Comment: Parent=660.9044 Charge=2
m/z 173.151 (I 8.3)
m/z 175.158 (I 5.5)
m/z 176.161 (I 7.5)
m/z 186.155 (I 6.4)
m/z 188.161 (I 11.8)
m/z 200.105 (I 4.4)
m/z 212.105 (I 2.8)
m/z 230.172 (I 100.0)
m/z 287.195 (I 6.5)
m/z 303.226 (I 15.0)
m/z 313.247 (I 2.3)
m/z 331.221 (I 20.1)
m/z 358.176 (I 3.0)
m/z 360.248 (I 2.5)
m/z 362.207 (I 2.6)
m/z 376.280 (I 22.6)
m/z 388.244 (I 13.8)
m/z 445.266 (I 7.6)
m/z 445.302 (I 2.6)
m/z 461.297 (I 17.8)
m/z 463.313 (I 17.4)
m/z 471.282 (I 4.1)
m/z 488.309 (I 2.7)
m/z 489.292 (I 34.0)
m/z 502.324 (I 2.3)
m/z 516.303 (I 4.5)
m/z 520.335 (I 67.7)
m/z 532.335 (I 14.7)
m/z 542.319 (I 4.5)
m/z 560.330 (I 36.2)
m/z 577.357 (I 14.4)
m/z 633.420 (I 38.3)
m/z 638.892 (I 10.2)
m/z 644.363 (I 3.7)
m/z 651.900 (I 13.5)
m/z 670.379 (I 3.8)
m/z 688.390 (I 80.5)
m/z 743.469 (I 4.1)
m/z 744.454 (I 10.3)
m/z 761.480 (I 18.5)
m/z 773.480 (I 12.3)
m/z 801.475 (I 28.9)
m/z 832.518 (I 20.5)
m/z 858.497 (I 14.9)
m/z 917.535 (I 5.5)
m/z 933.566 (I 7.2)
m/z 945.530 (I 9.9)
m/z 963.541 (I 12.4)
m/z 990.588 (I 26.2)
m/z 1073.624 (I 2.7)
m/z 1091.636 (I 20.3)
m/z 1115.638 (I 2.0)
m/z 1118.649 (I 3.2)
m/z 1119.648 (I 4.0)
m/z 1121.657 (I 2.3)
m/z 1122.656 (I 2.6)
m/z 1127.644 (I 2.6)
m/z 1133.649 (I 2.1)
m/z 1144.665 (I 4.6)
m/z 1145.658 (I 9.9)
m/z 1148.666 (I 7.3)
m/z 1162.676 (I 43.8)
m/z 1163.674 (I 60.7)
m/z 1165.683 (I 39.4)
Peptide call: (tmt)-TGTAQIGSK(tmt)
Chance of being right: 0.99
Modifications: a TMT 6/10/11-plex tag on the N-terminus and a TMT 6/10/11-plex tag on K9 | Chemical formula: C51[13C]8H103N13[15N]2O18 | Calculated mass: 1319.7815 Da | Error: +9.7 ppm | Intensity explained: 68% | Source protein: Penicillin-binding protein 2 (Dhaf_4348, B8FVF1) | Species: Desulfitobacterium hafniense | Order not fixed by the main ion series: none
Annotated peaks:
m/z 173.151 (I 8.3) (?)
m/z 175.158 (I 5.5) (?)
m/z 176.161 (I 7.5) (?)
m/z 186.155 (I 6.4) (?)
m/z 188.161 (I 11.8) (?)
m/z 200.105 (I 4.4) (int AQ)
m/z 212.105 (I 2.8) (?)
m/z 230.172 (I 100.0) (whole tag)
m/z 287.195 (I 6.5) (?)
m/z 303.226 (I 15.0) (a1)
m/z 313.247 (I 2.3) (?)
m/z 331.221 (I 20.1) (b1)
m/z 358.176 (I 3.0) (int GTAQ)
m/z 360.248 (I 2.5) (a2)
m/z 362.207 (I 2.6) (?)
m/z 376.280 (I 22.6) (y1)
m/z 388.244 (I 13.8) (b2)
m/z 445.266 (I 7.6) (?)
m/z 445.302 (I 2.6) (y2-H2O)
m/z 461.297 (I 17.8) (a3)
m/z 463.313 (I 17.4) (y2)
m/z 471.282 (I 4.1) (b3-H2O)
m/z 488.309 (I 2.7) (?)
m/z 489.292 (I 34.0) (b3)
m/z 502.324 (I 2.3) (y3-H2O)
m/z 516.303 (I 4.5) (?)
m/z 520.335 (I 67.7) (y3)
m/z 532.335 (I 14.7) (a4)
m/z 542.319 (I 4.5) (b4-H2O)
m/z 560.330 (I 36.2) (b4)
m/z 577.357 (I 14.4) (?)
m/z 633.420 (I 38.3) (y4)
m/z 638.892 (I 10.2) (?)
m/z 644.363 (I 3.7) (?)
m/z 651.900 (I 13.5) (prec-H2O²⁺)
m/z 670.379 (I 3.8) (b5-H2O)
m/z 688.390 (I 80.5) (b5)
m/z 743.469 (I 4.1) (y5-H2O)
m/z 744.454 (I 10.3) (y5-NH3)
m/z 761.480 (I 18.5) (y5)
m/z 773.480 (I 12.3) (a6)
m/z 801.475 (I 28.9) (b6)
m/z 832.518 (I 20.5) (y6)
m/z 858.497 (I 14.9) (b7)
m/z 917.535 (I 5.5) (a8)
m/z 933.566 (I 7.2) (y7)
m/z 945.530 (I 9.9) (b8)
m/z 963.541 (I 12.4) (?)
m/z 990.588 (I 26.2) (y8)
m/z 1073.624 (I 2.7) (?)
m/z 1091.636 (I 20.3) (?)
m/z 1115.638 (I 2.0) (?)
m/z 1118.649 (I 3.2) (?)
m/z 1119.648 (I 4.0) (?)
m/z 1121.657 (I 2.3) (?)
m/z 1122.656 (I 2.6) (?)
m/z 1127.644 (I 2.6) (?)
m/z 1133.649 (I 2.1) (?)
m/z 1144.665 (I 4.6) (?)
m/z 1145.658 (I 9.9) (?)
m/z 1148.666 (I 7.3) (?)
m/z 1162.676 (I 43.8) (?)
m/z 1163.674 (I 60.7) (?)
m/z 1165.683 (I 39.4) (?)

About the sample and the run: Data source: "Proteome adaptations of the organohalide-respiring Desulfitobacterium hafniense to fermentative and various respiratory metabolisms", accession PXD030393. Organism of origin: Desulfitobacterium hafniense DCB-2. The sample: strain: DCB-2; material: cells; extract: OFF-Gel peptide fraction; fraction: 12. The digestion used trypsin. Instrument and fragmentation method: Orbitrap Fusion Lumos, HCD.